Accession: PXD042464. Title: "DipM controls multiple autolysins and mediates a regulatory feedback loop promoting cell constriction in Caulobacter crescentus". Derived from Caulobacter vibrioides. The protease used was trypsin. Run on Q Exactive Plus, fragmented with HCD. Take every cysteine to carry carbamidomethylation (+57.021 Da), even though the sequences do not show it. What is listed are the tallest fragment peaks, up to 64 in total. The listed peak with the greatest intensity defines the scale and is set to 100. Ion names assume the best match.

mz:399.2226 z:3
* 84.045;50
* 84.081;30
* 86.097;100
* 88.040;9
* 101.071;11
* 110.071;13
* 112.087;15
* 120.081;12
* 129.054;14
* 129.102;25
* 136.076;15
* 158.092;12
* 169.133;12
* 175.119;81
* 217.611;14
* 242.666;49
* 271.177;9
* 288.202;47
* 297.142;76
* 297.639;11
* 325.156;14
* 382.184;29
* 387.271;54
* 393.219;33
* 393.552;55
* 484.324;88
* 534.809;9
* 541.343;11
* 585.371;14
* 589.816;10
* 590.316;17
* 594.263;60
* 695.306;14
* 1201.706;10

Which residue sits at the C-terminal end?
Arginine, i.e. R.

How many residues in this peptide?
The peptide is 10 residues long.

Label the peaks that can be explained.
y1 +R	175.119
y2 +L	288.202
y3 +V	387.271
y4 +P	484.324
y4^2	242.666
y5 +T	585.371
y1-17	158.092
y2-17	271.177
b3-17	382.184
b5-17	594.263
b5-18^2	297.142
b6-17	695.306
a1	101.071
p-18^3	393.219
Q-17 immonium	84.045
L/I immonium	86.097
D immonium	88.040
R-17 immonium	112.087

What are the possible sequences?
QNRPDTPVLR, 99%

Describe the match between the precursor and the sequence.
The calculated m/z equals 399.2229; accordingly, the error equals -0.8 ppm.

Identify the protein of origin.
Lipoyl synthase (lipA, B8GW82), residues 24 to 33.